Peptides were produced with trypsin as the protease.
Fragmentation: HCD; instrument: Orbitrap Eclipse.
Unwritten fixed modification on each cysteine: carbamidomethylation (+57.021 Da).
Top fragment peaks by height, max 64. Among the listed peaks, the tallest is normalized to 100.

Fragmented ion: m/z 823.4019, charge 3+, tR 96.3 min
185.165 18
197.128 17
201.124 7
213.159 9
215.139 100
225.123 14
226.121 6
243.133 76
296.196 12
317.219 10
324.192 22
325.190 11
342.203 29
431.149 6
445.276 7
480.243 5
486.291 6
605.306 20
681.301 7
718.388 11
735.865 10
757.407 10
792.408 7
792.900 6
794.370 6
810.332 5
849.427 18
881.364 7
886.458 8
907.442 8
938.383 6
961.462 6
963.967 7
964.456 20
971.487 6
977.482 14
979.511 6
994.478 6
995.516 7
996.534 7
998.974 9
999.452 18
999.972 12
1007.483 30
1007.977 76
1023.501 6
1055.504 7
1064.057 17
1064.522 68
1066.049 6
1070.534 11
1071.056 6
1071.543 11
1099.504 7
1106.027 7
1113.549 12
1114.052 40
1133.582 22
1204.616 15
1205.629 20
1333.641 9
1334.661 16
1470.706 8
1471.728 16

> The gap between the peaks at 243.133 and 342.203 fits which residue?
Subtraction gives 99.070, which matches the residue mass of valine (V) (99.068).

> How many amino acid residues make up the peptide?
22 residues long.

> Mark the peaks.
{"y3 +GLK": 317.219, "y4 +Q": 445.276, "y5 +C": 605.306, "y6 +L": 718.388, "y7 +M": 849.427, "y8 +Q": 977.482, "y10 +GV": 1133.582, "y11 +A": 1204.616, "y12 +E": 1333.641, "y13 +H": 1470.706, "y13 2+": 735.865, "y14 2+ +L": 792.408, "y17 2+ +NND": 963.967, "y18 2+ +S": 1007.483, "y20 2+ +VL": 1113.549, "b2 +EI": 243.133, "b3 +V": 342.203, "y18-NH3 2+": 998.974, "y19-NH3 2+": 1055.504, "b2-H2O": 225.123, "b3-H2O": 324.192, "a2": 215.139, "IV-CO internal": 185.165, "LS internal": 201.124, "IV internal": 213.159, "SNND internal": 431.149, "y11 iso1": 1205.629}

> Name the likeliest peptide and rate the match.
1. EIVLSNNDLHEAGVQMLCQGLK (90%)